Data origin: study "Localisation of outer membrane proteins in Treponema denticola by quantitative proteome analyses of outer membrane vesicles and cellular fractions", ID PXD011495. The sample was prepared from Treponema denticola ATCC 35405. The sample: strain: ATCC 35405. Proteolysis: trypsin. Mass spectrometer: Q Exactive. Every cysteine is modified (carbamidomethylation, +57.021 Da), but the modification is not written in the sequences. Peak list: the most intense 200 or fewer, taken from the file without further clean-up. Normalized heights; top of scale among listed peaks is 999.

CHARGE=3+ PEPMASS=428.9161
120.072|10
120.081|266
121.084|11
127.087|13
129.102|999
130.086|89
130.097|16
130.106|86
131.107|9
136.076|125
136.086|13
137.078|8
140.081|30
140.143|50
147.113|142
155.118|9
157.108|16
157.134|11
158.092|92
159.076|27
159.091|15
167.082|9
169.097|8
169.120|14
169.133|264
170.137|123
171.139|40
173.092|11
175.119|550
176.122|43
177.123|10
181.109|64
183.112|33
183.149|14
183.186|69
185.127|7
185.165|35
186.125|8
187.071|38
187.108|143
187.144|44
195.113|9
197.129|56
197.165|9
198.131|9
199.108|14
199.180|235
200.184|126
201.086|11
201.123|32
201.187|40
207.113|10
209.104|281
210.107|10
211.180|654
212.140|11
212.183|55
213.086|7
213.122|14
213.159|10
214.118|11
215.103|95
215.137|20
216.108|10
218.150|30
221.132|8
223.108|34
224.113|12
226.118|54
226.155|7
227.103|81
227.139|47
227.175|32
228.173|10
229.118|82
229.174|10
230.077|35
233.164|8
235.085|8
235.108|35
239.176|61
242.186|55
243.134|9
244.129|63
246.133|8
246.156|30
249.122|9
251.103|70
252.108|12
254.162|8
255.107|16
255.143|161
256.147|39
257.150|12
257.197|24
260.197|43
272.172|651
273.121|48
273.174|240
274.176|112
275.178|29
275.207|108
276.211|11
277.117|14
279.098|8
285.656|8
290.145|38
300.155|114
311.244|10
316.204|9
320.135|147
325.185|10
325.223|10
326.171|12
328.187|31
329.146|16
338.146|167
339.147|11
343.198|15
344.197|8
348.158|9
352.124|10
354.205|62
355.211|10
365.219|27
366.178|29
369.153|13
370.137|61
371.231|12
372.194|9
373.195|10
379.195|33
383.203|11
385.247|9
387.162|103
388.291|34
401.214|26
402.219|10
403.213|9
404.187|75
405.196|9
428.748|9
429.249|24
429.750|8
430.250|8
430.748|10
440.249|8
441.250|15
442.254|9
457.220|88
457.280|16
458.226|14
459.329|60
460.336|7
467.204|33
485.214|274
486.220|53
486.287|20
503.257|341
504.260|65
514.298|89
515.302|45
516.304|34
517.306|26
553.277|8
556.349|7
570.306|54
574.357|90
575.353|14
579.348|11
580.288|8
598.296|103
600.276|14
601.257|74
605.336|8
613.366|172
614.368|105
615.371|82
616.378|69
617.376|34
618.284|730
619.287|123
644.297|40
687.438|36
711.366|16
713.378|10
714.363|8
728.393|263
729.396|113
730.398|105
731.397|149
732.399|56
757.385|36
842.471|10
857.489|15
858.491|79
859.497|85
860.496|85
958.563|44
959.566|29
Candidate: HAEFILDALKK (confidence 99%)
PTMs: none
Share of listed intensity explained: 25%
Bond coverage: 9 of 10
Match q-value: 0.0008
Protein: TldD/PmbA family protein (TDE_1292, Q73N63)
Protein positions: 9-19
Precursor neutral mass: 1283.726 Da
Assignments: F immonium = 120.08; F immonium iso1 = 121.08; y(1)-H2O = 129.10; y(1)-NH3 = 130.09; y(1)-H2O iso1 = 130.11; y(1)-H2O iso2 = 131.11; y(1) = 147.11; a(2) = 181.11; b(2) = 209.10; b(2) iso1 = 210.11; y(2)-H2O = 257.20; y(2) = 275.21; y(2) iso1 = 276.21; b(3)-H2O = 320.14; b(3) = 338.15; b(3) iso1 = 339.15; y(3) = 388.29; a(4) = 457.22; a(4) iso1 = 458.23; y(4) = 459.33; y(4) iso1 = 460.34; b(4)-H2O = 467.20; b(4) = 485.21; b(4) iso1 = 486.22; y(5)-H2O = 556.35; a(5) = 570.31; y(5) = 574.36; b(5)-H2O = 580.29; b(5) = 598.30; y(6) = 687.44